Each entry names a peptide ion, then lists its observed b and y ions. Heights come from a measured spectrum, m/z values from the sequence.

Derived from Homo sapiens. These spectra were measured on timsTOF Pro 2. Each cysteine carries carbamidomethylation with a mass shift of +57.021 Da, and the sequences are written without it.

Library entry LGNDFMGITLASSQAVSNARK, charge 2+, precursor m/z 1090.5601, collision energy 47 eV
m/z=575.3260, I=86.5 (y5)
m/z=674.3944, I=100.0 (y6)
m/z=678.2916, I=49.0 (b6)
m/z=745.4315, I=48.1 (y7)
m/z=949.4448, I=54.8 (b9)
m/z=1047.5542, I=65.4 (y10)
m/z=1062.5288, I=55.8 (b10)
m/z=1118.5913, I=87.5 (y11)
m/z=1231.6753, I=37.5 (y12)
m/z=1332.7230, I=51.0 (y13)
m/z=1445.8070, I=42.3 (y14)
m/z=1605.7941, I=60.6 (b16)

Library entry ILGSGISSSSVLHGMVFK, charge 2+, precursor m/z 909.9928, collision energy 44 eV
m/z=227.1754, I=40.9 (b2)
m/z=284.1969, I=26.5 (b3)
m/z=294.1812, I=56.5 (y2)
m/z=371.2289, I=47.9 (b4)
m/z=393.2496, I=39.8 (y3)
m/z=428.2504, I=89.1 (b5)
m/z=524.2901, I=17.0 (y4)
m/z=541.3344, I=100.0 (b6)
m/z=581.3116, I=66.3 (y5)
m/z=628.3665, I=55.1 (b7)
m/z=715.3985, I=17.2 (b8)
m/z=718.3705, I=82.8 (y6)
m/z=802.4305, I=9.8 (b9)
m/z=831.4545, I=54.4 (y7)
m/z=889.4625, I=20.5 (b10)
m/z=930.5229, I=30.7 (y8)
m/z=988.5309, I=29.1 (b11)
m/z=1017.5550, I=48.6 (y9)
m/z=1101.6150, I=17.4 (b12)
m/z=1104.5870, I=57.7 (y10)
m/z=1191.6190, I=45.8 (y11)
m/z=1238.6740, I=16.3 (b13)
m/z=1278.6511, I=87.7 (y12)
m/z=1295.6954, I=13.0 (b14)
m/z=1391.7351, I=20.9 (y13)
m/z=1426.7358, I=22.6 (b15)
m/z=1448.7566, I=26.3 (y14)
m/z=1525.8043, I=13.5 (b16)
m/z=1535.7887, I=16.7 (y15)
m/z=1592.8101, I=18.8 (y16)

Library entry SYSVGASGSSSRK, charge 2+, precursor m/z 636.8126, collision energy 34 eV
m/z=251.1026, I=52.0 (b2)
m/z=338.1347, I=93.3 (b3)
m/z=564.3100, I=74.0 (y5)
m/z=565.2617, I=38.7 (b6)
m/z=621.3315, I=100.0 (y6)
m/z=652.2937, I=57.3 (b7)
m/z=708.3635, I=53.3 (y7)
m/z=779.4006, I=42.7 (y8)
m/z=796.3472, I=52.7 (b9)
m/z=836.4221, I=59.3 (y9)
m/z=935.4905, I=38.7 (y10)
m/z=1022.5225, I=30.0 (y11)